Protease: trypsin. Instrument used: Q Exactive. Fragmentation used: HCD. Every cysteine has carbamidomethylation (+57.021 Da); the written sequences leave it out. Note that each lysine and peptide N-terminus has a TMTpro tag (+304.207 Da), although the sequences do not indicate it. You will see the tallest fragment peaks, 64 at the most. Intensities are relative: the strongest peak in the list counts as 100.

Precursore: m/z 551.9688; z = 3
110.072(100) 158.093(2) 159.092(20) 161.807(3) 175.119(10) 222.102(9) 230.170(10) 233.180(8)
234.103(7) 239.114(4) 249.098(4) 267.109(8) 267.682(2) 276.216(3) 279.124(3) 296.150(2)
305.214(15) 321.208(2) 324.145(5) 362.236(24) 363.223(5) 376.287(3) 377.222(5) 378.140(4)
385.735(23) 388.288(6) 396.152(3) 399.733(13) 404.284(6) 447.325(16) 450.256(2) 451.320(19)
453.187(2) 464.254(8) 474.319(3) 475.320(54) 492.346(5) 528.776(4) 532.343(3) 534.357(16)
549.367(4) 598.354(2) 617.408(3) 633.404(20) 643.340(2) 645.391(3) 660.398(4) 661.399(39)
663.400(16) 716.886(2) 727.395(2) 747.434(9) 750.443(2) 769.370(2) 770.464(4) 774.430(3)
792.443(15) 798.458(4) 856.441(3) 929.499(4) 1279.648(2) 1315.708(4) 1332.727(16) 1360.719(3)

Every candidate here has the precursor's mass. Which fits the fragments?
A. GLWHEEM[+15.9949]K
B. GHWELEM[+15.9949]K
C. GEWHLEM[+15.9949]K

A = GLWHEEM[+15.9949]K.

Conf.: 99%
Peaks accounted for:
m/z 451.32: y(1)+
m/z 598.35: y(2)+
m/z 727.40: y(3)+
m/z 856.44: y(4)+
m/z 362.24: b(1)+
m/z 475.32: b(2)+
m/z 661.40: b(3)+
m/z 798.46: b(4)+
m/z 399.73: b(4)++
m/z 464.25: b(5)++
m/z 528.78: b(6)++
m/z 534.36: y(2)-CH4SO+
m/z 663.40: y(3)-CH4SO+
m/z 792.44: y(4)-CH4SO+
m/z 929.50: y(5)-CH4SO+
m/z 447.33: a(2)+
m/z 633.40: a(3)+
m/z 770.46: a(4)+
m/z 239.11: internal HE-CO
m/z 249.10: internal HE-H2O
m/z 267.11: internal HE
m/z 296.15: internal WH-CO
m/z 324.15: internal WH
m/z 378.14: internal HEE-H2O
m/z 396.15: internal HEE
m/z 453.19: internal WHE
m/z 110.07: immonium H
m/z 159.09: immonium W
m/z 305.21: cleaved tag